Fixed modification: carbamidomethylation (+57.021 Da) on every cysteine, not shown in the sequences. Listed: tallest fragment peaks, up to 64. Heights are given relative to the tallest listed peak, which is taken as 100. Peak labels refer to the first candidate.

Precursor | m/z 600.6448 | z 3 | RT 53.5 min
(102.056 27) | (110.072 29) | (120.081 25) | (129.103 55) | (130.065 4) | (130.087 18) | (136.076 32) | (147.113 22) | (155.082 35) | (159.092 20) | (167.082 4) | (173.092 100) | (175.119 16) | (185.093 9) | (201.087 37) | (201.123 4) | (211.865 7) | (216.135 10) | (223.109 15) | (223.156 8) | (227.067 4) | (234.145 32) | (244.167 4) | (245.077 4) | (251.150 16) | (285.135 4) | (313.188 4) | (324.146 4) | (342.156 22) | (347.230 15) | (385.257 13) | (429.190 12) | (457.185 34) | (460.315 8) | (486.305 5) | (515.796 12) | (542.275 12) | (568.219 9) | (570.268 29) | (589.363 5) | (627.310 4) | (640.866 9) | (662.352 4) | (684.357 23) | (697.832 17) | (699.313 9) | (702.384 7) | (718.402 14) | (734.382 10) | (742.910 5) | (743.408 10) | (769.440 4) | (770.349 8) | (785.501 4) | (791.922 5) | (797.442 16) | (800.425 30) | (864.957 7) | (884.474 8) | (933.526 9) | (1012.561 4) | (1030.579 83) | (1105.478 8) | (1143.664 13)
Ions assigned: 147.113 y1 +K; 234.145 y2 +S; 347.230 y3 +L; 460.315 y4 +I; 589.363 y5 +E; 718.402 y6 +E; 933.526 y8 +SK; 1030.579 y9 +P; 515.796 y9++; 1143.664 y10 +L; 640.866 y11++ +H; 742.910 y13++ +GF; 800.425 y14++ +N(deam); 201.087 b2 +AE; 770.349 b7; 129.103 y1-H2O; 130.087 y1-NH3; 216.135 y2-H2O; 1012.561 y9-H2O; 173.092 a2; 167.082 int. PS-H2O; 185.093 int. PS; 201.123 int. LS; 223.156 int. HL-CO; 227.067 int. EN(deam)-H2O; 245.077 int. EN(deam); 251.150 int. HL; 285.135 int. FH; 313.188 int. PSK; 342.156 int. GFH; 457.185 int. N(deam)GFH; 684.357 int. PSKEEI; 102.056 immonium E; 110.072 immonium H; 120.081 immonium F
Putative peptide: AEN(deam)GFHLPSKEEILSK
Confidence in the match: fairly confident
Could also be: n/a
Modified residues: deamidation on N3; Calculated monoisotopic mass: 1798.9101 Da; Precursor mass error: +1.4 ppm; Share of listed intensity explained: 68%; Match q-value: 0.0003; Source protein: Aminotransferase (aspB, Q18BK6); Taxon: Clostridioides difficile; Observed mass: 1798.913 Da

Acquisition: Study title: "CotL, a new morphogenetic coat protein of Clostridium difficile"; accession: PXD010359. The material is from Clostridioides difficile 630. Recorded for this sample: strain: 630; material: spores; extract: total spore proteins, urea 8 M. Proteolysis was carried out with trypsin. The instrument was Q Exactive HF, and the fragmentation method was HCD.